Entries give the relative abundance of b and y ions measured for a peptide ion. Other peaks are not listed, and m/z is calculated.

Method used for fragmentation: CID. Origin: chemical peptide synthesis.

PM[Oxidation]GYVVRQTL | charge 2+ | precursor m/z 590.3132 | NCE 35
233.1496 3.0% <y2+>
245.0954 28.0% <b2+>
302.1169 7.0% <b3+>
358.2267 2.0% <y6++>
361.2082 5.0% <y3+>
410.2127 5.0% <b7++>
465.1802 18.0% <b4+>
468.2691 3.0% <y8++>
474.2420 16.0% <b8++>
517.3093 49.0% <y4+>
524.7659 65.0% <b9++>
541.7868 8.0% <y9++>
564.2487 22.0% <b5+>
616.3777 46.0% <y5+>
663.3171 11.0% <b6+>
715.4461 36.0% <y6+>
819.4182 9.0% <b7+>
878.5094 8.0% <y7+>
935.5309 100.0% <y8+>
947.4767 4.0% <b8+>
1082.5663 11.0% <y9+>

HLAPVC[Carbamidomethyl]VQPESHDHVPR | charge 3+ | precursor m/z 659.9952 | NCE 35
251.1503 17.0% <b2+>
272.1717 5.0% <y2+>
322.1874 6.0% <b3+>
339.6732 2.0% <b6++>
371.2401 2.0% <y3+>
389.2074 2.0% <b7++>
424.2121 4.0% <y7++>
508.2990 12.0% <y4+>
518.3085 3.0% <b5+>
537.2598 15.0% <y9++>
566.2844 2.0% <b10++>
601.2891 1.0% <y10++>
623.3260 3.0% <y5+>
650.8233 9.0% <y11++>
678.3392 4.0% <b6+>
730.8386 4.0% <y12++>
735.8433 10.0% <b13++>
760.3849 2.0% <y6+>
777.4076 4.0% <b7+>
780.3728 1.0% <y13++>
804.3728 3.0% <b14++>
828.8992 63.0% <y14++>
847.4169 3.0% <y7+>
853.9070 8.0% <b15++>
864.4177 100.0% <y15++>
902.4334 1.0% <b16++>
905.4662 8.0% <b8+>
920.9598 18.0% <y16++>
976.4595 1.0% <y8+>
1073.5123 16.0% <y9+>
1131.5615 1.0% <b10+>
1201.5708 1.0% <y10+>

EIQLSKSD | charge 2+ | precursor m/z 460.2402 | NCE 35
134.0448 3.0% <y1+>
221.0768 25.0% <y2+>
243.1339 11.0% <b2+>
339.1768 19.0% <y6++>
349.1718 78.0% <y3+>
350.2054 15.0% <b6++>
371.1925 10.0% <b3+>
393.7214 7.0% <b7++>
436.2038 100.0% <y4+>
484.2766 8.0% <b4+>
549.2878 47.0% <y5+>
571.3086 7.0% <b5+>
677.3464 29.0% <y6+>
699.4036 14.0% <b6+>
786.4356 4.0% <b7+>

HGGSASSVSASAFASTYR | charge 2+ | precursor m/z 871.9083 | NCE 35
252.1091 3.0% <b3+>
338.1823 3.0% <y2+>
339.1411 5.0% <b4+>
385.6750 2.0% <b9++>
410.1783 12.0% <b5+>
421.1936 3.0% <b10++>
439.2299 5.0% <y3+>
464.7096 3.0% <b11++>
487.2405 2.0% <y9++>
497.2103 10.0% <b6+>
500.2281 4.0% <b12++>
526.2620 18.0% <y4+>
530.7565 3.0% <y10++>
573.7623 4.0% <b13++>
580.2908 2.0% <y11++>
584.2423 10.0% <b7+>
597.2991 23.0% <y5+>
609.2809 4.0% <b14++>
623.8068 2.0% <y12++>
652.7969 5.0% <b15++>
667.3228 8.0% <y13++>
683.3107 24.0% <b8+>
702.8413 1.0% <y14++>
703.3207 8.0% <b16++>
744.3675 28.0% <y6+>
746.3574 5.0% <y15++>
770.3428 12.0% <b9+>
774.8681 5.0% <y16++>
784.8524 3.0% <b17++>
803.3788 7.0% <y17++>
815.4046 23.0% <y7+>
841.3799 22.0% <b10+>
902.4366 38.0% <y8+>
928.4119 5.0% <b11+>
973.4738 25.0% <y9+>
999.4490 11.0% <b12+>
1060.5059 100.0% <y10+>
1146.5175 13.0% <b13+>
1159.5742 18.0% <y11+>
1217.5546 10.0% <b14+>
1246.6062 31.0% <y12+>
1304.5865 3.0% <b15+>
1333.6383 33.0% <y13+>
1404.6754 14.0% <y14+>
1405.6343 8.0% <b16+>
1491.7074 16.0% <y15+>
1548.7289 30.0% <y16+>
1568.6976 2.0% <b17+>
1605.7504 9.0% <y17+>

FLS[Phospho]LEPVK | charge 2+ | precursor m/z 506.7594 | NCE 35
147.1128 8.0% <y1+>
236.6419 8.0% <y4++>
246.1812 18.0% <y2+>
261.1598 56.0% <b2+>
293.1840 4.0% <y5++>
343.2340 60.0% <y3+>
376.6831 9.0% <y6++>
428.1581 57.0% <b3+>
472.2766 32.0% <y4+>
541.2422 6.0% <b4+>
585.3607 36.0% <y5+>
670.2848 23.0% <b5+>
752.3590 100.0% <y6+>
767.3375 8.0% <b6+>
865.4431 15.0% <y7+>
866.4059 13.0% <b7+>